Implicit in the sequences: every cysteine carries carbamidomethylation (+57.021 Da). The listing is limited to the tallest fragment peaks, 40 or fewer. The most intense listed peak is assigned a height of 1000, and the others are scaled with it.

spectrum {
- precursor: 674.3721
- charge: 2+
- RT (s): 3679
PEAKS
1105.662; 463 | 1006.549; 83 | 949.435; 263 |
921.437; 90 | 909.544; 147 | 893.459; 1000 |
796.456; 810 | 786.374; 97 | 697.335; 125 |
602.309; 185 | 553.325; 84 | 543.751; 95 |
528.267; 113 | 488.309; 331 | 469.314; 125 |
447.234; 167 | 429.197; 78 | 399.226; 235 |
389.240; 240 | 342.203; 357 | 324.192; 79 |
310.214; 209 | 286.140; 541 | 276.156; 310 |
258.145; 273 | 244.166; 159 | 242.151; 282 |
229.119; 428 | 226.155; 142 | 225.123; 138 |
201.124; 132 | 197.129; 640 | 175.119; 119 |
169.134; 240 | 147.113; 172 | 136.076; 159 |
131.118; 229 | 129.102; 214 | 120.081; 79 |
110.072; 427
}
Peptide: EVIIPVAAQHDR [90%]
Mass error: -0.7 ppm
Explained intensity: 34%
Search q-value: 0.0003
Order taken from the database: E1-V2, P5-V6, A7-D11
Matched peaks: 110.07 Imm-H, 175.12 y1, 201.12 a2, 229.12 b2, 242.15 int VAA, 310.21 int IPV, 324.19 b3-H2O, 342.20 b3, 447.23 y8^2+, 697.34 y6, 893.46 y8, 1006.55 y9

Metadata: The sample analysed here came from Dreissena rostriformis bugensis. Conditions of this sample: material: digestive gland. Enzyme: trypsin. For these measurements the instrument was Q Exactive HF-X.